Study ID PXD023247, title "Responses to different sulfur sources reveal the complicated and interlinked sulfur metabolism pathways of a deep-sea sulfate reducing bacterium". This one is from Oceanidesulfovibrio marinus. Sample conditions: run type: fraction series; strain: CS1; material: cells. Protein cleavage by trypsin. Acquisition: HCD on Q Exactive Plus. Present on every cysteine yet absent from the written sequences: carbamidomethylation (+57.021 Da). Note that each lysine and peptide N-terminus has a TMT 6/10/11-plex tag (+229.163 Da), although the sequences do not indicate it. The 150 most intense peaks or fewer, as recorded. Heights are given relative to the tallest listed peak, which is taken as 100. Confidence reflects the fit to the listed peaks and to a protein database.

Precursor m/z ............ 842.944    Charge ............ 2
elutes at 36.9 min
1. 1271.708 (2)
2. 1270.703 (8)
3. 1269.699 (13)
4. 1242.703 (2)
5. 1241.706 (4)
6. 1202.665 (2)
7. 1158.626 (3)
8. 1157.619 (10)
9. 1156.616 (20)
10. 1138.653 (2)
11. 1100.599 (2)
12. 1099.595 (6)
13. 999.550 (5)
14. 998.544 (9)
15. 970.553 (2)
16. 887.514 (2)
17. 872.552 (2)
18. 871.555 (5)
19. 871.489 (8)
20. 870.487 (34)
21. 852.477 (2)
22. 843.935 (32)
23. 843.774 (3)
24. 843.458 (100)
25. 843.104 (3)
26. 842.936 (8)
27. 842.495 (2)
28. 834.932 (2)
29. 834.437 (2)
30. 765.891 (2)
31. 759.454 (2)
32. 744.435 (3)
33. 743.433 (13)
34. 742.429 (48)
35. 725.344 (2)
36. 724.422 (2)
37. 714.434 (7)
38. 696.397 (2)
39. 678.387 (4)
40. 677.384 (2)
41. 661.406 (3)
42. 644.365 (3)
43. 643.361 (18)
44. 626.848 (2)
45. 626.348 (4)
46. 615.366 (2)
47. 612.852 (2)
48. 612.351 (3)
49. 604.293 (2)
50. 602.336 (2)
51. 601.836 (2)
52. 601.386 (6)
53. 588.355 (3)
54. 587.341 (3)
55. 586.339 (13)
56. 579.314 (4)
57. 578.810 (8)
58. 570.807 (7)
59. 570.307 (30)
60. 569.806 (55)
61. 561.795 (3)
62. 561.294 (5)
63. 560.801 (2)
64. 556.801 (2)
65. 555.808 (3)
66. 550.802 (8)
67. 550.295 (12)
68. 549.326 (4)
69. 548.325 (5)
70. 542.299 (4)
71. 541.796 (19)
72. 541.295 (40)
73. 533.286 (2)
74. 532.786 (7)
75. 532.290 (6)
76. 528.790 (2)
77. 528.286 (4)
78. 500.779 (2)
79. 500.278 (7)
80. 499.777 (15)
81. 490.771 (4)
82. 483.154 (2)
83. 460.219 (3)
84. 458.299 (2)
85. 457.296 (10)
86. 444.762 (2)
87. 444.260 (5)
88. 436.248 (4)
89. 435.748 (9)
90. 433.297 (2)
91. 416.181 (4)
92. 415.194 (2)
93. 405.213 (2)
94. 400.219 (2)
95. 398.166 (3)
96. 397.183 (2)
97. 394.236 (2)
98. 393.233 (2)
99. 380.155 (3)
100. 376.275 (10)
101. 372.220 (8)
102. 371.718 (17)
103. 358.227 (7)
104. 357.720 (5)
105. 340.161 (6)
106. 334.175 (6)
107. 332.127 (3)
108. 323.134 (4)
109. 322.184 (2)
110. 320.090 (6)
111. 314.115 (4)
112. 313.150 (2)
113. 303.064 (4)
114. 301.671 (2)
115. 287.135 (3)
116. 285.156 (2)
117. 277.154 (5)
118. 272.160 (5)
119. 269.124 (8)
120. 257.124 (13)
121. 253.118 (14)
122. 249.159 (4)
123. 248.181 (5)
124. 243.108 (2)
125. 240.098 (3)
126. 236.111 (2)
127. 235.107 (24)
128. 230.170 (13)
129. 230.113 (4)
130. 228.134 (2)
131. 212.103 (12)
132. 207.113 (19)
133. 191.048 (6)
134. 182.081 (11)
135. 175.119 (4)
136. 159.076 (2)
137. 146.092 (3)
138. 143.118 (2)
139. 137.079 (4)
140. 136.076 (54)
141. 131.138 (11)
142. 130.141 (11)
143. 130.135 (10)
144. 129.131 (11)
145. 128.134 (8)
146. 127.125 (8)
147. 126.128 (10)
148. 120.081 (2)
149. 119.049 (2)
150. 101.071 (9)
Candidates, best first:
#1 QVEGVQQTGLYAY (0.99)
Modified residues: only the fixed ones
Intensity explained: 43%
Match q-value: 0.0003
Protein: Pyridoxal phosphate-dependent aminotransferase family protein (DQK91_13205, A0A6P1ZG08)
Taxon: Oceanidesulfovibrio marinus
Peptide ends: one end was not made by the enzyme
Peak assignments:
101.071,imm Q
126.128,reporter
127.125,reporter
128.134,reporter
129.131,reporter
130.135,reporter
130.141,reporter
131.138,reporter
136.076,imm Y
137.079,imm Y isotope
182.081,y1+
230.170,whole tag
235.107,y2-H2O+
236.111,y2-H2O+ isotope
253.118,y2+
269.124,internal QTG-H2O
272.160,internal TGL
285.156,internal GVQ
287.135,internal QTG
334.175,internal GLY
358.227,b1+
400.219,internal QTGL
405.213,internal GLYA
415.194,internal QQTG
416.181,y3+
457.296,b2+
458.299,b2+ isotope
586.339,b3+
587.341,b3+ isotope
615.366,a4+
643.361,b4+
644.365,b4+ isotope
714.434,a5+
724.422,b5-H2O+
742.429,b5+
743.433,b5+ isotope
744.435,b5+ 2nd isotope
842.495,a6+
842.936,p++
852.477,b6-H2O+
870.487,b6+
871.489,b6+ isotope
970.553,a7+
998.544,b7+
999.550,b7+ isotope
1099.595,b8+
1100.599,b8+ isotope
1156.616,b9+
1157.619,b9+ isotope
1158.626,b9+ 2nd isotope
1241.706,a10+
1242.703,a10+ isotope
1269.699,b10+
1270.703,b10+ isotope
1271.708,b10+ 2nd isotope